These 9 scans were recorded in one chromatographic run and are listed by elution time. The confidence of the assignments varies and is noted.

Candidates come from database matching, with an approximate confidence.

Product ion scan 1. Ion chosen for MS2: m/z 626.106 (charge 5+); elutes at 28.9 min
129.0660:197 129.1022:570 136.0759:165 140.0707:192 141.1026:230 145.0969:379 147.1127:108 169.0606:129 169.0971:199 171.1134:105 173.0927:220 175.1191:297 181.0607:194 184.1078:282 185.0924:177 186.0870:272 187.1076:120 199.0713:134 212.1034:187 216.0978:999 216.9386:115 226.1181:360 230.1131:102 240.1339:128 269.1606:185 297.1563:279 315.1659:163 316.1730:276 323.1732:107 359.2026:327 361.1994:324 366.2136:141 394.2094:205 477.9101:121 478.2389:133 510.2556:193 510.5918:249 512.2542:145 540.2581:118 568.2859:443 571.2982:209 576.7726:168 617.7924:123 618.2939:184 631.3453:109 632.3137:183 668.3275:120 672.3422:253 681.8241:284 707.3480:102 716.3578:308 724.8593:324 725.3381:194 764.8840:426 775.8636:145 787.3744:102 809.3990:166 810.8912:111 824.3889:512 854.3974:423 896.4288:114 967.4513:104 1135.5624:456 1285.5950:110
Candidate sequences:
- SQVSNDRPGSSLGQGQPPAGAPAASHTHTASR, probable
Ions assigned: {"175.1191": "y1", "199.0713": "b2-NH3", "212.1034": "internal-AAS-H2O", "216.0978": "b2", "226.1181": "internal-PAG", "230.1131": "internal-AAS", "240.1339": "internal-APA", "297.1563": "b3-H2O", "315.1659": "b3", "323.1732": "internal-QPP", "394.2094": "internal-QPPA", "477.9101": "y15^3+", "510.2556": "y16^3+", "510.5918": "y16^3+ isotope", "568.2859": "y11^2+", "571.2982": "y5", "632.3137": "y13^2+", "672.3422": "y6", "707.3480": "b14^2+", "716.3578": "y15^2+", "764.8840": "y16^2+", "787.3744": "b7", "809.3990": "y7", "896.4288": "y8", "967.4513": "y9", "1135.5624": "y11", "1285.5950": "b13"}

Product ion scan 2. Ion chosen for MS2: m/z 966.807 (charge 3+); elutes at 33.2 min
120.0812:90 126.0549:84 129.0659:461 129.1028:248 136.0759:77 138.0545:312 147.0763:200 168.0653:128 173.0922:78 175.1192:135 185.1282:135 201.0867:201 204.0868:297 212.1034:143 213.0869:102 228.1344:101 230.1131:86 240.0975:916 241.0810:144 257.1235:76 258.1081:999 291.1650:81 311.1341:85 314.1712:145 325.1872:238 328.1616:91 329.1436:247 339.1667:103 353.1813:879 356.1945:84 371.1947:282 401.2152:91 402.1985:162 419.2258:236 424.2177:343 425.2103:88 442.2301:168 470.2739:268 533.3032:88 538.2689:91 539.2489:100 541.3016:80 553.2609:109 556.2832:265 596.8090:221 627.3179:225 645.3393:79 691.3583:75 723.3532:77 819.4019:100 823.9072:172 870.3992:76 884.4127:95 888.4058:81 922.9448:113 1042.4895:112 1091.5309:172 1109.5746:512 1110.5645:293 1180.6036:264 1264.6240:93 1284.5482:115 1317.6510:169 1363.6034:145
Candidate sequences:
- EQLAEQVQQAQQAEHAPKQEAHQGSK, probable
Ions assigned: {"129.1028": "y1-H2O", "173.0922": "internal-AE-CO", "185.1282": "internal-LA", "201.0867": "internal-AE", "228.1344": "internal-QV", "230.1131": "a2", "240.0975": "b2-H2O", "241.0810": "b2-NH3", "257.1235": "internal-QQ", "258.1081": "b2", "291.1650": "y3", "311.1341": "internal-AEQ-H2O", "314.1712": "internal-LAE", "328.1616": "internal-QQA", "329.1436": "internal-AEQ", "353.1813": "b3-H2O", "356.1945": "internal-QVQ", "371.1947": "b3", "401.2152": "y4-H2O", "402.1985": "y4-NH3", "419.2258": "y4", "424.2177": "b4-H2O", "425.2103": "b4-NH3", "442.2301": "b4", "538.2689": "y5-H2O", "539.2489": "y5-NH3", "553.2609": "b5-H2O", "556.2832": "y5", "627.3179": "y6", "884.4127": "y8", "922.9448": "y17^2+", "1042.4895": "y19-NH3^2+", "1091.5309": "y20-H2O^2+", "1109.5746": "y10", "1180.6036": "y11", "1264.6240": "y23^2+", "1317.6510": "y12"}

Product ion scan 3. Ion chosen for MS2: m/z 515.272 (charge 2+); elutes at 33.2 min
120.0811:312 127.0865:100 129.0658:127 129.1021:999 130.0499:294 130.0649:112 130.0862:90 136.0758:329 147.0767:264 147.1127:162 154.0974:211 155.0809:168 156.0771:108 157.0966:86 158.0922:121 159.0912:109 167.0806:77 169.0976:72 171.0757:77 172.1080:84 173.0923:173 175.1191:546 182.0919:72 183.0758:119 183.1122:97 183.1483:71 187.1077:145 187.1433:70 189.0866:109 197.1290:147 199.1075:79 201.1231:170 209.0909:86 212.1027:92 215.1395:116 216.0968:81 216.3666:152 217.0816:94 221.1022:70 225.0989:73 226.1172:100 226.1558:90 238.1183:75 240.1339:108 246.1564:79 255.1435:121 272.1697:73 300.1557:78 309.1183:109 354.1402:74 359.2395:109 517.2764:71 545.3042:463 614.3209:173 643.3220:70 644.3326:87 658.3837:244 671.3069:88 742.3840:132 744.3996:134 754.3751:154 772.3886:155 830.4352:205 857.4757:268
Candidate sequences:
- QAGDIGEIAR, secure
Ions assigned: {"158.0922": "y1-NH3", "172.1080": "a2", "175.1191": "y1", "182.0919": "b2-H2O", "183.0758": "b2-NH3", "246.1564": "y2", "300.1557": "internal-IGE", "354.1402": "b4-H2O", "359.2395": "y3", "545.3042": "y5", "658.3837": "y6", "671.3069": "b7", "830.4352": "y8"}

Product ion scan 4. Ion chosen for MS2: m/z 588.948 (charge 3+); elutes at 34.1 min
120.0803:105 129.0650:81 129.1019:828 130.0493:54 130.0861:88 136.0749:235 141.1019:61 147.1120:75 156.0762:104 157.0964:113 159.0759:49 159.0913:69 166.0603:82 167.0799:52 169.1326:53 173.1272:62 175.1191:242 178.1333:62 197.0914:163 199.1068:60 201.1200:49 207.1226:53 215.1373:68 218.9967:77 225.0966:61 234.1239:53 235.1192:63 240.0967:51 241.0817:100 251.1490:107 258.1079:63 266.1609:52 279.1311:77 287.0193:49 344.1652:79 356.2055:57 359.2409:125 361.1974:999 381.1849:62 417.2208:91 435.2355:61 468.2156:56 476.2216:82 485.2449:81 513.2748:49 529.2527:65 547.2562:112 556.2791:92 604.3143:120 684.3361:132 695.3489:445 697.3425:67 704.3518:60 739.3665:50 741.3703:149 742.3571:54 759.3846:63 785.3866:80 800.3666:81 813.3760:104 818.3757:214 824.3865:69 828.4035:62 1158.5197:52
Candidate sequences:
- AQREAQEQEPYRPY, secure
Ions assigned: {"136.0749": "Y immonium", "234.1239": "b4-H2O^2+", "279.1311": "y2", "356.2055": "b3", "417.2208": "y3-H2O", "435.2355": "y3", "468.2156": "b4-NH3", "485.2449": "b4", "556.2791": "b5", "684.3361": "b6", "695.3489": "y5", "785.3866": "a7", "813.3760": "b7", "824.3865": "y6"}

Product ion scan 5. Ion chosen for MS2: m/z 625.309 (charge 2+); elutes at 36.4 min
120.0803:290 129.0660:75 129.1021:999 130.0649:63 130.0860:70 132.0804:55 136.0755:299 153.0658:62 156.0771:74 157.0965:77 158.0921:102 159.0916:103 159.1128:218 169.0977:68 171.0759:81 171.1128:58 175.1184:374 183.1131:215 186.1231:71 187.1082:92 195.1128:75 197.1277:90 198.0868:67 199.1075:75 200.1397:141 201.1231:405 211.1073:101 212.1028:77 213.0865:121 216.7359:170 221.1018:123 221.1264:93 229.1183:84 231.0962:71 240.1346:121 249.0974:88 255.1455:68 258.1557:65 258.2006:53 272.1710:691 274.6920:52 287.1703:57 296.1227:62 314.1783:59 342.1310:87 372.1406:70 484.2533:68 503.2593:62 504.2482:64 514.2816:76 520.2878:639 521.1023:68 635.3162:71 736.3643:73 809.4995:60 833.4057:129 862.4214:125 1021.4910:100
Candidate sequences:
- EVTSPTDPTFR, secure
Ions assigned: {"120.0803": "F immonium", "158.0921": "y1-NH3", "175.1184": "y1", "201.1231": "a2", "211.1073": "b2-H2O", "229.1183": "b2", "503.2593": "y4-NH3", "520.2878": "y4", "635.3162": "y5", "736.3643": "y6", "833.4057": "y7", "1021.4910": "y9"}

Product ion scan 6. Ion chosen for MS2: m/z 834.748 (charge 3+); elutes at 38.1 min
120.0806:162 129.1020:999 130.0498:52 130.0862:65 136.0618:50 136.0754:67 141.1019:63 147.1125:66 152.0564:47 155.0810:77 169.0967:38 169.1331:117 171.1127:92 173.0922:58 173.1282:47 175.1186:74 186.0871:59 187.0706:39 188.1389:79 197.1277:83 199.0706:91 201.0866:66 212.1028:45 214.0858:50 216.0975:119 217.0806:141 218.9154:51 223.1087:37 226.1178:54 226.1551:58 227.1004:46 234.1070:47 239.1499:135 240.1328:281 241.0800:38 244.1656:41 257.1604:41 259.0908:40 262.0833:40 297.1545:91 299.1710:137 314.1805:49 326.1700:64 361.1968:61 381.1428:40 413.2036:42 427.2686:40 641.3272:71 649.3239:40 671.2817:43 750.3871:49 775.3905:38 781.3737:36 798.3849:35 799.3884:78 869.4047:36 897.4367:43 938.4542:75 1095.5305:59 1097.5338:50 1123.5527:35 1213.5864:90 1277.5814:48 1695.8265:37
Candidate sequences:
- LGQKPVESEEKPARPAQEFM[+15.9949]NT, probable
Ions assigned: {"120.0806": "F immonium", "171.1127": "b2", "216.0975": "y2-H2O", "217.0806": "y2-NH3", "234.1070": "y2", "299.1710": "b3", "381.1428": "y3", "427.2686": "b4", "1097.5338": "b10", "1213.5864": "y11-CH4SO", "1277.5814": "y11"}

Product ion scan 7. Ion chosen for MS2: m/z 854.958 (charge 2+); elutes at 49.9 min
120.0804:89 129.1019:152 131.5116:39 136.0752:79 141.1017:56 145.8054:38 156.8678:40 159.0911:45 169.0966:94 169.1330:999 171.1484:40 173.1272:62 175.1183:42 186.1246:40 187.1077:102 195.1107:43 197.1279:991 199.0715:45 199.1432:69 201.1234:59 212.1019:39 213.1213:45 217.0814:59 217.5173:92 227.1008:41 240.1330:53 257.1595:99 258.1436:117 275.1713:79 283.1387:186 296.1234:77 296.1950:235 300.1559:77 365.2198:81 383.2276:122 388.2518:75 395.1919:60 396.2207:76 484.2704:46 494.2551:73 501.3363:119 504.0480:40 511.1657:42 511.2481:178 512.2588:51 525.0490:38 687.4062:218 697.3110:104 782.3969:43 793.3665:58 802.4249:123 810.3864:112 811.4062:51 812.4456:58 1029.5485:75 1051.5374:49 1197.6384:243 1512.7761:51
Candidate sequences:
- VPAPSTEQNTKPRGAR, uncertain
Ions assigned: {"169.1330": "a2", "175.1183": "y1", "197.1279": "b2", "365.2198": "b4", "782.3969": "a8", "793.3665": "b8-NH3", "810.3864": "b8", "1512.7761": "y14"}

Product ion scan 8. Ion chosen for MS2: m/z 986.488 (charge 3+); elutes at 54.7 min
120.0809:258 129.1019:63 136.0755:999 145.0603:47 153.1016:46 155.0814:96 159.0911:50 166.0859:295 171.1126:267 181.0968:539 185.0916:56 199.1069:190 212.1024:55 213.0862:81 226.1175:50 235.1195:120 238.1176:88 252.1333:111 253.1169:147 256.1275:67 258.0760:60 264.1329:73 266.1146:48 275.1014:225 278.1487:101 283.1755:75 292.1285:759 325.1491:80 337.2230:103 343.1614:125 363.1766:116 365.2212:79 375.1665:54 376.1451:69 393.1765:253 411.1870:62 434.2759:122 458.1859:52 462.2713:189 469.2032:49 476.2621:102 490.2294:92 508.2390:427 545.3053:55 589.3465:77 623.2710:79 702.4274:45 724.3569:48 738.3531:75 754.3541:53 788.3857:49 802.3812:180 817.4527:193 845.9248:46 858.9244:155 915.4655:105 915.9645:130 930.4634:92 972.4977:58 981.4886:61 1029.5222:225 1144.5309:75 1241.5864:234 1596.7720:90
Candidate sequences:
- YQTPPGPLPQQDSSHPHQIILDPTGSF, probable
Ions assigned: {"120.0809": "F immonium", "136.0755": "Y immonium", "145.0603": "internal-GS", "155.0814": "internal-PG", "166.0859": "y1", "171.1126": "internal-TP-CO", "181.0968": "internal-TP-H2O", "185.0916": "internal-DP-CO", "199.1069": "internal-TP", "213.0862": "internal-DP", "226.1175": "internal-PQ", "235.1195": "internal-HP", "238.1176": "internal-PTG-H2O", "252.1333": "internal-PPG", "253.1169": "y2", "256.1275": "internal-PTG", "264.1329": "a2", "275.1014": "b2-NH3", "292.1285": "b2", "343.1614": "internal-PTGS", "363.1766": "internal-PHQ", "375.1665": "b3-H2O", "393.1765": "b3", "411.1870": "y4", "462.2713": "internal-PPGPL", "469.2032": "internal-PQQD", "476.2621": "internal-PHQI", "490.2294": "b4", "508.2390": "y5", "589.3465": "internal-PHQII", "623.2710": "y6", "702.4274": "internal-PHQIIL"}

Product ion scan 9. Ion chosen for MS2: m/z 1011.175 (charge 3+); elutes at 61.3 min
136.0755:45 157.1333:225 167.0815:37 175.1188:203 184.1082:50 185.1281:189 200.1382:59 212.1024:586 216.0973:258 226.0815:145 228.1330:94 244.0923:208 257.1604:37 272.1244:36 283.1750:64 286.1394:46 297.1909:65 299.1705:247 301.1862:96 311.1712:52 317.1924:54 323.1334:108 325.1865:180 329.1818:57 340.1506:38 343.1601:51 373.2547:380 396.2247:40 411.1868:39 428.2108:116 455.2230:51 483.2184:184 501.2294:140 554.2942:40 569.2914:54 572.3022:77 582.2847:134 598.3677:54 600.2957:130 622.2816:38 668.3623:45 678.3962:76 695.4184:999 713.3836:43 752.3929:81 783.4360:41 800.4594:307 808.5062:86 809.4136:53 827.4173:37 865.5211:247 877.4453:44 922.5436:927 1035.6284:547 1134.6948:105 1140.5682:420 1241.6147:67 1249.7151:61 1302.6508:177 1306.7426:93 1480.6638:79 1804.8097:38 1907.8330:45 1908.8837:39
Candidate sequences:
- ALNEPNIPGGVSEAGLRDYYDQIADVVR, probable
Ions assigned: {"136.0755": "Y immonium", "157.1333": "a2", "175.1188": "y1", "185.1281": "b2", "212.1024": "internal-PGG", "257.1604": "y2-NH3", "286.1394": "internal-ADV", "299.1705": "b3", "311.1712": "internal-PGGV", "325.1865": "internal-PNI", "373.2547": "y3", "411.1868": "b4-NH3", "428.2108": "b4", "622.2816": "b6-NH3", "752.3929": "b7", "783.4360": "y7-NH3", "800.4594": "y7", "877.4453": "y15^2+", "1140.5682": "y21^2+", "1241.6147": "y10", "1302.6508": "y24^2+"}

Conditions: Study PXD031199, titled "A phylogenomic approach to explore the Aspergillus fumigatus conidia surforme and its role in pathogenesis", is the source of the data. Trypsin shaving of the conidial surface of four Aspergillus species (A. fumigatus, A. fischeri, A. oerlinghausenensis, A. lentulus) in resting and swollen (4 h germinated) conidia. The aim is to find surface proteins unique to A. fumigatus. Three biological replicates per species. Experimental condition: material: conidial surface peptides (trypsin shaving); medium: potato dextrose agar. Protease: trypsin. The instrument used was Q Exactive HF.